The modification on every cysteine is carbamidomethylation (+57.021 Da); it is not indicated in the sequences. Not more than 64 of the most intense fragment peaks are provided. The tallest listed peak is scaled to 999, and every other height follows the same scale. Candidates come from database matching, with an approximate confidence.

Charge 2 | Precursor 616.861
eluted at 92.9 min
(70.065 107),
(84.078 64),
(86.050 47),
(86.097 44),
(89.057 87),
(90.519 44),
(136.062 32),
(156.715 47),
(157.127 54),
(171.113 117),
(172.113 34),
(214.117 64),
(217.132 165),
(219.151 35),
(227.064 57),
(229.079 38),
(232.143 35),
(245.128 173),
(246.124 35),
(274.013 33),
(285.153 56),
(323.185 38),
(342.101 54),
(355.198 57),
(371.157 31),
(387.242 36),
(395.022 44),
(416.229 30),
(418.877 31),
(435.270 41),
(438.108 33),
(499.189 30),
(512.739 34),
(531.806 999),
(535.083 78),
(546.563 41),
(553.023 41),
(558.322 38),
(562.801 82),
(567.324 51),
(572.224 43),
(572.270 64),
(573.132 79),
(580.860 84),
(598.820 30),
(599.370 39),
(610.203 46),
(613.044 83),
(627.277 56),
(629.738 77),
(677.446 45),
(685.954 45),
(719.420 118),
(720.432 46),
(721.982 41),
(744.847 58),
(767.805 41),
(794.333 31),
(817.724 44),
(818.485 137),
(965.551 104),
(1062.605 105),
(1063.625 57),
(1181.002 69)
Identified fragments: 531.806 is y9^2, 818.485 is y7, 719.420 is y6, 171.113 is b2, 70.065 is P immonium, 1062.605 is y9, 965.551 is y8, 285.153 is int. GNL, 567.324 is y10^2, 86.097 is L/I immonium, 435.270 is y3, 323.185 is y5-NH3^2
Putative IDs:
1. VAPFVGNLIFR	confident, 99%
Modified residues: none
Calculated monoisotopic mass: 1231.7077 Da
Backbone bonds with an ion: 6 of 10
Protein's organism: Haloferax mediterranei
Precursor neutral mass: 1231.707 Da

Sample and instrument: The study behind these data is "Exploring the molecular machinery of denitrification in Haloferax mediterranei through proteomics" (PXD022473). Sample species: Haloferax mediterranei ATCC 33500. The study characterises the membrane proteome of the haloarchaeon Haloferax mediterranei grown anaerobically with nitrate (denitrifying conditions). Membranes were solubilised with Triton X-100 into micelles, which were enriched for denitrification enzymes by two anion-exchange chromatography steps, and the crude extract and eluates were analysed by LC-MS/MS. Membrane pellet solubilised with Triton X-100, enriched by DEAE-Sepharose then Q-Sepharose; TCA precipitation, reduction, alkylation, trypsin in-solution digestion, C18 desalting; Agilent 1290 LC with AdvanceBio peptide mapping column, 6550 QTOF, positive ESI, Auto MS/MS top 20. Proteolysis: trypsin. Method used for fragmentation: CID.